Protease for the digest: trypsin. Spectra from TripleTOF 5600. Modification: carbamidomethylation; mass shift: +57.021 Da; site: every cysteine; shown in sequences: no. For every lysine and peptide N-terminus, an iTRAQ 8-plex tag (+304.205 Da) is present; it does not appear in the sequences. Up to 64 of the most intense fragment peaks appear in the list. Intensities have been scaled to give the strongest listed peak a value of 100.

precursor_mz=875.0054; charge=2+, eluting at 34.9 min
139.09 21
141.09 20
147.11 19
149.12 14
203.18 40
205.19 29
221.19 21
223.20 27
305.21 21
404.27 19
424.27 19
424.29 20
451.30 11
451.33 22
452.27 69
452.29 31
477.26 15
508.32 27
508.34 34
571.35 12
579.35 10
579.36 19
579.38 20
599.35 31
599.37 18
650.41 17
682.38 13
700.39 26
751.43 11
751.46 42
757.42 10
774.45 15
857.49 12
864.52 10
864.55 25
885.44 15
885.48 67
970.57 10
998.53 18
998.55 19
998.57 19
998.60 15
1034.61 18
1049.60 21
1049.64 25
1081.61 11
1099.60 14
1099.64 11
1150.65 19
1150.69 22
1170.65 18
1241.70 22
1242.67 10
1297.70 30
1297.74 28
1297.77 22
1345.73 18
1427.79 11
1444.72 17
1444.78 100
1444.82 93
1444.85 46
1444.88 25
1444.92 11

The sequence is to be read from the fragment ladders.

The neutral mass is 1747.996 Da for the 2+ precursor at m/z 875.0054.

y ions read from the C-terminal end; the starting point is water plus a proton (19.018):
y1 451.33: +432.31 = K(+304.21)
y2 508.34: +57.01 = G
y3 579.38: +71.04 = A
y4 650.41: +71.03 = A
y5 751.46: +101.05 = T
y6 864.55: +113.09 = L/I
y8 1049.64: +185.09 = a mass that would fit A + N, or G + Q
y9 1150.69: +101.05 = T
y10 1297.74: +147.05 = F
From the final y ion to the full peptide (MH+): 451.26 = F with the terminal +304.21

Start at 1.007 (a proton) and follow the b series from the N-terminus:
b1 452.27: +451.26 = F with the terminal +304.21
b2 599.35: +147.08 = F
b3 700.39: +101.04 = T
b4 757.42: +57.03 = G
b5 885.48: +128.06 = Q
b6 998.57: +113.09 = L/I
b7 1099.60: +101.03 = T
b8 1170.65: +71.05 = A
b9 1241.70: +71.05 = A
Between the last b ion and the whole peptide (MH+ - H2O): 489.29 = a gap that this step does not resolve

The match is the peptide FFTGQITAAGK. Its calculated mass is 1748.008 Da. The steps do not tell L from I, so the letters chosen there are not shown by the ladders.

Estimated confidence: high, 99%
Peak annotations: b1 = 452.27, b5 = 885.48, y5 = 751.46, y2 = 508.34, b2 = 599.35, y10 = 1297.74, b3 = 700.39, y6 = 864.55, y8 = 1049.64, y1 = 451.33, y9 = 1150.69, b9 = 1241.70, y3 = 579.38, a1 = 424.29, b6 = 998.57, b8 = 1170.65, y4 = 650.41, b7 = 1099.60, b3-H2O = 682.38, a2 = 571.35, a5 = 857.49, b7-H2O = 1081.61, a6 = 970.57, b4 = 757.42